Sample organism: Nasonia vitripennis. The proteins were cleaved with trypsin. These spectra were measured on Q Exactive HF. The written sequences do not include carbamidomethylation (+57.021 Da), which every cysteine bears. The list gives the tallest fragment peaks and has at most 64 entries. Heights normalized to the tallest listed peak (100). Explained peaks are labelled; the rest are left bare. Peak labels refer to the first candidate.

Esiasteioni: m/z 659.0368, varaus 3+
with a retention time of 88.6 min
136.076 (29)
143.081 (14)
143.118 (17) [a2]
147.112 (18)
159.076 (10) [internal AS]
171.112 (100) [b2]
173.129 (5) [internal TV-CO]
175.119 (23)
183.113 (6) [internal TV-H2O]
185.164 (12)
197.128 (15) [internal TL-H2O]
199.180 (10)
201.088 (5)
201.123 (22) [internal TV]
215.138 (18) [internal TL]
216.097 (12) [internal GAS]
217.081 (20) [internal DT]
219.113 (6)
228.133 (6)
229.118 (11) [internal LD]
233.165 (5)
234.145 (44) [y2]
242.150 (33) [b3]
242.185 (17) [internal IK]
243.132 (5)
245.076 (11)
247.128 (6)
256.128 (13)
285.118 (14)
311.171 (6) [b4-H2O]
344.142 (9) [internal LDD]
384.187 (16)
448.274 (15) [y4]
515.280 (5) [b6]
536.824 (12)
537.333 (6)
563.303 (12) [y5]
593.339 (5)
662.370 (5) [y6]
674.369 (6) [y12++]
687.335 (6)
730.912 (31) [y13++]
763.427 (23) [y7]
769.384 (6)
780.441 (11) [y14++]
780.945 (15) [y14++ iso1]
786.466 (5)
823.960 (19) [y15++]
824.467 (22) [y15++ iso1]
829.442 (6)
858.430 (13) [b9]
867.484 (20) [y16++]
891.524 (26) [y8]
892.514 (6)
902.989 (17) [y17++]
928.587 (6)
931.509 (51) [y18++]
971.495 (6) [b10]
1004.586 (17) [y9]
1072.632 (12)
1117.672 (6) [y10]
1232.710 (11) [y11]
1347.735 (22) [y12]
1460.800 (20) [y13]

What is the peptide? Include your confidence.
IGASSVLDDIIKTVDTLKS 99%

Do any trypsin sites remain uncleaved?
Missed sites: 2, after K12 and K18.

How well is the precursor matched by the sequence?
m/z (calc) = 659.0368; error = 0.0 ppm.